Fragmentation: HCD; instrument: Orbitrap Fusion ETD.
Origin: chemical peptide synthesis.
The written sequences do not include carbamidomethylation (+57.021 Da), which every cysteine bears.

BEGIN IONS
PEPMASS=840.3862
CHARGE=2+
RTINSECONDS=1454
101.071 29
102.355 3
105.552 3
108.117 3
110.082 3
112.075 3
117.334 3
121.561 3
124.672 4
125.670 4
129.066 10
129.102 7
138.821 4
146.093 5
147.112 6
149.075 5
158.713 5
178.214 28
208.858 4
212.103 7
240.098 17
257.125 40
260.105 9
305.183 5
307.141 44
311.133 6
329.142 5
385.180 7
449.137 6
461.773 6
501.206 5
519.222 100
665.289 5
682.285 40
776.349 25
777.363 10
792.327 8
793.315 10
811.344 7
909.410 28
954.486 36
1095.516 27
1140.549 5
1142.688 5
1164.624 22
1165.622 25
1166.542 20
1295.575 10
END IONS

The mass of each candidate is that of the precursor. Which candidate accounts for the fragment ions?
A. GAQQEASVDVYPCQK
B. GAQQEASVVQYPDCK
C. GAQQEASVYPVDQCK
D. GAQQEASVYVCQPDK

B, that is, GAQQEASVVQYPDCK. Matched ions (b and y): 9 for A, 12 for B, 10 for C and 9 for D.

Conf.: 0.99
Identified fragments: 147.112 -> y1 | 307.141 -> y2 | 519.222 -> y4 | 682.285 -> y5 | 909.410 -> y7 | 1095.516 -> y9 | 1166.542 -> y10 | 1295.575 -> y11 | 776.349 -> y13^2+ | 129.066 -> b2 | 257.125 -> b3 | 385.180 -> b4 | 129.102 -> y1-H2O | 501.206 -> y4-H2O | 792.327 -> y6-H2O | 793.315 -> y6-NH3 | 240.098 -> b3-NH3 | 101.071 -> a2 | 311.133 -> int. QEA-H2O | 329.142 -> int. QEA